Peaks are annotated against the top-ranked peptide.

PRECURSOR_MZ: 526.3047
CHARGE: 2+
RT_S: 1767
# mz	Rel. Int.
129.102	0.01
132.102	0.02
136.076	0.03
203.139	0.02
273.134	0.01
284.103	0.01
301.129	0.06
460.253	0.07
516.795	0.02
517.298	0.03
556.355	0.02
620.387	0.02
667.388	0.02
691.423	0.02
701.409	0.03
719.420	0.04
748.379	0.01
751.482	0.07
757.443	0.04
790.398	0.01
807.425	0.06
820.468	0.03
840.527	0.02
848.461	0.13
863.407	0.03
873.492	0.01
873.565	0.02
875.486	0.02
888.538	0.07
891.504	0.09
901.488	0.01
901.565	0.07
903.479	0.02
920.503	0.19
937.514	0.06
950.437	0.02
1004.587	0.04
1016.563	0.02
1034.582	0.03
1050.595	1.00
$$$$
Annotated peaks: 132.10 is y1; 751.48 is y6; 888.54 is y7; 301.13 is b2; 807.43 is b6; 920.50 is b7; 790.40 is b6-NH3; 903.48 is b7-NH3; 273.13 is a2; 517.30 is precursor-H2O++; 136.08 is Y immonium
Match: YHKLHQLL
Conf.: near certain
Chemical formula: C50H78N14O11; Theoretical neutral mass: 1050.5974 Da; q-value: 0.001; From protein: A-kinase anchor protein 13 (AKAP13, Q12802); Species: Homo sapiens; Order not shown by the fragments: K3-Q6

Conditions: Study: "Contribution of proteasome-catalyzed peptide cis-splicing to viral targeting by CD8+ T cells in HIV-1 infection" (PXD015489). Organism: Homo sapiens. Experimental condition: strain: C8166; material: T cell line cells; treatment: uninfected; extract: HLA class I-bound peptides (W6/32 immunoprecipitation). No protease digestion was performed before the peptides were measured. Spectrometer: Orbitrap Fusion Lumos.